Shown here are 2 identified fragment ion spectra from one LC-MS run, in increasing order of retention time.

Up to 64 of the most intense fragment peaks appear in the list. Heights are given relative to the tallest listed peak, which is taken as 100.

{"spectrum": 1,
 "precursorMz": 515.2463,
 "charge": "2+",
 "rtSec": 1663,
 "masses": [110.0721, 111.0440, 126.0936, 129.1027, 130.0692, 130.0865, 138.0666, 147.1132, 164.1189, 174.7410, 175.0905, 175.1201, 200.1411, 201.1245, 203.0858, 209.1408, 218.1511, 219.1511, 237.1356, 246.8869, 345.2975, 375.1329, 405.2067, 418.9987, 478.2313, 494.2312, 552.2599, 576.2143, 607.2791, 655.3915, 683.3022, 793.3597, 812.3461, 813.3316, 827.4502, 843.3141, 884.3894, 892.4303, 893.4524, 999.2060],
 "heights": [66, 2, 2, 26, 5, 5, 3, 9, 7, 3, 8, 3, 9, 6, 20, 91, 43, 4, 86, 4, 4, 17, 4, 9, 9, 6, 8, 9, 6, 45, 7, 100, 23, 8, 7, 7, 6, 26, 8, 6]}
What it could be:
1. HVWEMEAK 99%
Explained intensity: 74%; Species: Homo sapiens
Labelled peaks: imm H = 110.0721; y1-H2O = 129.1027; y1-NH3 = 130.0865; y1 = 147.1132; y2-H2O = 200.1411; y2-NH3 = 201.1245; a2 = 209.1408; y2 = 218.1511; b2 = 237.1356; b3-H2O = 405.2067; y4 = 478.2313; b4 = 552.2599; int(WEME) = 576.2143; y5 = 607.2791; b5 = 683.3022; y6 = 793.3597; b6 = 812.3461; y7 = 892.4303

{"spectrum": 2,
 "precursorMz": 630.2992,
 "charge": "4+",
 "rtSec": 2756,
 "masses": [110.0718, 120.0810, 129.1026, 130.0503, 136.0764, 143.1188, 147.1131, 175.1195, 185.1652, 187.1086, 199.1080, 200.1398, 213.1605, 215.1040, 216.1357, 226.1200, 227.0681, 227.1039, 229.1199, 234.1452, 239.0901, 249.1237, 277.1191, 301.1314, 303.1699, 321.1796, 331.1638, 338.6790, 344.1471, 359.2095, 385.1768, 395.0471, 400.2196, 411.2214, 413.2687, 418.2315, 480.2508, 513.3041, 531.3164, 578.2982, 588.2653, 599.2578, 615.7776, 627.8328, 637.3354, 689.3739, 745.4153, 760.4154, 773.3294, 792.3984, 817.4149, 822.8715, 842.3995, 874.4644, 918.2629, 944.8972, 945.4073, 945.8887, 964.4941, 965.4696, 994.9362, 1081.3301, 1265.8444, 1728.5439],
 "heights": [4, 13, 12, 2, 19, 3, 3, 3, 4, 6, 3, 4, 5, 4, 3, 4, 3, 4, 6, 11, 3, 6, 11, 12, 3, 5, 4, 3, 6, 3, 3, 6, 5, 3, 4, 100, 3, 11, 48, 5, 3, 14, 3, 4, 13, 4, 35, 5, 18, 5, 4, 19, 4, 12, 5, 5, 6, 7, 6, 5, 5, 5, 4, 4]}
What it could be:
1. YHNNNQFFHDVEVEDVLPSSK 99%
Explained intensity: 68%; Species: Homo sapiens
Labelled peaks: imm H = 110.0718; imm F = 120.0810; y1-H2O = 129.1026; imm Y = 136.0764; y1 = 147.1131; int(VL-CO) = 185.1652; int(DV-CO) = 187.1086; int(VL) = 213.1605; int(DV) = 215.1040; y2-H2O = 216.1357; int(VE) = 229.1199; y2 = 234.1452; b2 = 301.1314; y3-H2O = 303.1699; y3 = 321.1796; int(DVE) = 344.1471; y4-H2O = 400.2196; y4 = 418.2315; y5-H2O = 513.3041; y5 = 531.3164; y7 = 745.4153; b12++ = 773.3294; y14-NH3++ = 792.3984; b13++ = 822.8715; y8 = 874.4644; b15++ = 944.8972; b15++ iso1 = 945.4073

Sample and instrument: Sample: Homo sapiens. For these spectra the fragmentation method was HCD.